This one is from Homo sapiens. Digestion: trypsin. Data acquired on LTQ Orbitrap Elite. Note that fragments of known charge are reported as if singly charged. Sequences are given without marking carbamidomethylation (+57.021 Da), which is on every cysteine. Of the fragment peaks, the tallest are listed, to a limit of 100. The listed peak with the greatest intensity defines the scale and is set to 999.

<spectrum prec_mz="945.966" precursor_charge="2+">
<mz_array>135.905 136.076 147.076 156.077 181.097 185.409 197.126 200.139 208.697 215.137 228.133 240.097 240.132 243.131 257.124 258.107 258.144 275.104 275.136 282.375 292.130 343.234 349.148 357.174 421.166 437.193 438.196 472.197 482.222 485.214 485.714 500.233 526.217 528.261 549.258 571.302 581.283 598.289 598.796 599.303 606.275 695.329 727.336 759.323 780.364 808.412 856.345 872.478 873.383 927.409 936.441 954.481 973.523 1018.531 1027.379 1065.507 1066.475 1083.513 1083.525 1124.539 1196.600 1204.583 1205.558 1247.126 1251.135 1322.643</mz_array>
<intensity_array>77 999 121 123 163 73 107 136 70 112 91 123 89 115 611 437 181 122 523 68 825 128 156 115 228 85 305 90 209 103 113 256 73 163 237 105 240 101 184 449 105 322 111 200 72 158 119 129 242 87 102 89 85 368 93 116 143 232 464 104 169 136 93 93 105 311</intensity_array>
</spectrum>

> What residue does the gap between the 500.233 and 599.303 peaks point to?
Observed difference: 99.070. Matching residue: valine (V). Residue mass: 99.068.

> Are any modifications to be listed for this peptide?
No modifications to list.

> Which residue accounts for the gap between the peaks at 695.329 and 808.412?
Here the gap is 113.083, a match for leucine or isoleucine (L/I) with its residue mass of 113.084.

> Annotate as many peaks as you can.
* 136.076 = immonium Y
* 147.076 = y2
* 200.139 = int(QV-CO)
* 215.137 = a2
* 228.133 = int(QV)
* 240.132 = int(ISG-H2O)
* 243.131 = b2
* 257.124 = y3-H2O
* 258.107 = y3-NH3
* 258.144 = int(ISG)
* 275.136 = y3
* 292.130 = int(YQ)
* 349.148 = int(YQG)
* 357.174 = int(EQV)
* 421.166 = y4-NH3
* 438.196 = y4
* 482.222 = b4-H2O
* 485.214 = int(CNPI)
* 500.233 = b4
* 581.283 = b5-H2O
* 599.303 = b5
* 695.329 = y7
* 759.323 = b6
* 808.412 = y8
* 856.345 = b7-NH3
* 873.383 = b7
* 1065.507 = b9-H2O
* 1066.475 = b9-NH3
* 1083.513 = b9
* 1196.600 = b10
* 1322.643 = b12-H2O

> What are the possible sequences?
ELEQVCNPIISGLYQGA
Confidence: confident

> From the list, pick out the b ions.
b2, b4, b5, b6, b7, b9 and b10.

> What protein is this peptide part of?
Heat shock 70 kDa protein 1A (HSPA1A, P0DMV8), residues 598 to 614.